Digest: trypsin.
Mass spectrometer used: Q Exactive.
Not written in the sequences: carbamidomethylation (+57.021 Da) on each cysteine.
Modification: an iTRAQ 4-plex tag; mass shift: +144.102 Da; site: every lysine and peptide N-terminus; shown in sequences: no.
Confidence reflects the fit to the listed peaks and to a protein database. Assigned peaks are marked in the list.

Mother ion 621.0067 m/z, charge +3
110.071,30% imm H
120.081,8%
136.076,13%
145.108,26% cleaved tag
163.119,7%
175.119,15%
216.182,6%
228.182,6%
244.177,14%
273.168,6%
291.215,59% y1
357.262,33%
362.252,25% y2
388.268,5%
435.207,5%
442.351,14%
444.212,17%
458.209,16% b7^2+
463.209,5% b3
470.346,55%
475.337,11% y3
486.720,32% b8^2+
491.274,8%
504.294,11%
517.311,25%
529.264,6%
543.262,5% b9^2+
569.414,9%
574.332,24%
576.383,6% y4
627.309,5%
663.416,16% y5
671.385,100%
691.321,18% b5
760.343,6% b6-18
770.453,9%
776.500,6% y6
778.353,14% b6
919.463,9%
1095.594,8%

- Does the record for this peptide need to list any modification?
  No, none to report.

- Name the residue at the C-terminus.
  Lysine [K].

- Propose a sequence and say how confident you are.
  TGCIDSHGLISTIAK
Confidence: 99%

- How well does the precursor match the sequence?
  The calculated m/z equals 621.0079; accordingly, the error equals -1.9 ppm.

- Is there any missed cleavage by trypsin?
  None were missed.

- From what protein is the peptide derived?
  EF-hand calcium-binding domain-containing protein 3 (Efcab3, Q80X60), residues 62 to 76.

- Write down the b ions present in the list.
  b3, b5, b6, b7, b8 and b9.